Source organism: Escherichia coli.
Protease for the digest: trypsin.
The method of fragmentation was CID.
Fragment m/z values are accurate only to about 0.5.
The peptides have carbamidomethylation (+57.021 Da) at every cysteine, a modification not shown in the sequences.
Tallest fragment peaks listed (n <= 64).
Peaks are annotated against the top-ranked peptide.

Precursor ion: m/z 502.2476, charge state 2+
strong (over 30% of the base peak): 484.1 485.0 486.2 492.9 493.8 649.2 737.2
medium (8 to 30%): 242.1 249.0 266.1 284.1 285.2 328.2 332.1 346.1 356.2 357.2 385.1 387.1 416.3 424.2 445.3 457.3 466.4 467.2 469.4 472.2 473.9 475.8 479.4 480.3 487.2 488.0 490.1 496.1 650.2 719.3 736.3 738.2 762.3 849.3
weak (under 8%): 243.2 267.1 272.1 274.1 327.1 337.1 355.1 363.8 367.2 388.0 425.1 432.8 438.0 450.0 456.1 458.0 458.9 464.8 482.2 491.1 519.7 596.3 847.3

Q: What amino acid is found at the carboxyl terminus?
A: Lysine, symbol K.

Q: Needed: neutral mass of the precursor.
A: The expression (m/z − 1.00728) × 2 evaluates to 1002.481 Da.

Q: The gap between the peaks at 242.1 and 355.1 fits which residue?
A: The gap comes to 113.0. The residue that fits is leucine or isoleucine (L/I), residue mass 113.1.

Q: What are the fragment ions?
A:
- y3+, 332.1
- y5+, 486.2
- y6+, 649.2
- y7+, 762.3
- y8+, 849.3
- y9++, 473.9
- b3+, 242.1
- b4+, 355.1
- b4-H2O+, 337.1
- a4+, 327.1
- a5+, 490.1
- precursor-H2O++, 492.9
- y5+ isotope, 487.2
- y6+ isotope, 650.2

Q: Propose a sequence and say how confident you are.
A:
1) GPSIM(diox)PGGQK, probability 0.85

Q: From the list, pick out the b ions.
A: b3 and b4.

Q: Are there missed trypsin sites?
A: None.

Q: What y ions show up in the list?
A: y3, y5, y6, y7, y8 and y9.

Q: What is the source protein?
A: 6-phosphogluconate dehydrogenase, decarboxylating (gnd, P00350), residues 137 to 146.